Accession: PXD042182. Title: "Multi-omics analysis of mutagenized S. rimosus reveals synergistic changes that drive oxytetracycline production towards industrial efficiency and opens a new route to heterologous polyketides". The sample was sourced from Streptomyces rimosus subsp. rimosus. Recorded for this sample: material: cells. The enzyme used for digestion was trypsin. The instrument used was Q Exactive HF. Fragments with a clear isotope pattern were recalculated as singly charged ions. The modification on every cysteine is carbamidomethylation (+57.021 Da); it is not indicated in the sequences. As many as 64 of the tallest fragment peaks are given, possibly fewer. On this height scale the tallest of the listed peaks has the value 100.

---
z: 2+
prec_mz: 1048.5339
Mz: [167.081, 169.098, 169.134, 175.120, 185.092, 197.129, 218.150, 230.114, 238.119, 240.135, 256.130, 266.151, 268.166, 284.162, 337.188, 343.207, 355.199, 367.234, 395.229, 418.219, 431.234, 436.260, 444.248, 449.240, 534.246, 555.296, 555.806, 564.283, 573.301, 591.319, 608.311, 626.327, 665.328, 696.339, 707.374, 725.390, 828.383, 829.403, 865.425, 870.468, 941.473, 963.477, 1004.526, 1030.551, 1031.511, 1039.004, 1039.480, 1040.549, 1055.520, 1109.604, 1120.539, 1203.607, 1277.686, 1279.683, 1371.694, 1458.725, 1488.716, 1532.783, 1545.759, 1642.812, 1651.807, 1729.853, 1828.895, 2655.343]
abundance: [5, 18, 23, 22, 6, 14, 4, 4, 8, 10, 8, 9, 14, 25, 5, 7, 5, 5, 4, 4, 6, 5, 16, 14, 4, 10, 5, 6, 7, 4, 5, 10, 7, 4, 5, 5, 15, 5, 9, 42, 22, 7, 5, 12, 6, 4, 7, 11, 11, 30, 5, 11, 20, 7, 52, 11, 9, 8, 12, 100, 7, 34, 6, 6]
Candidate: VAPVSPSSPAYVIYTSGSTGR
Probability correct: 99%
Calculated mass: 2095.0586 Da
Precursor error: -2.5 ppm
Backbone bonds with an ion: 14 of 20
Organism: Streptomyces rimosus
Observed mass: 2095.053 Da
Annotated peaks:
167.081 → int. SP-H2O
169.098 → int. AP
169.134 → int. PV-CO
175.120 → y1+
185.092 → int. SP
197.129 → int. PV
238.119 → int. SPA-H2O
256.130 → int. SPA
266.151 → int. PVS-H2O
268.166 → b3+
284.162 → int. PVS
355.199 → int. APVS
367.234 → b4+
431.234 → int. PAYV
436.260 → b5-H2O+
564.283 → y6+
665.328 → y7+
707.374 → b8-H2O+
725.390 → b8+
828.383 → y8+
865.425 → y17++
941.473 → y9+
963.477 → y19++
1040.549 → y10+
1203.607 → y11+
1371.694 → y13+
1458.725 → y14+
1532.783 → b15+
1545.759 → y15+
1642.812 → y16+
1729.853 → y17+
1828.895 → y18+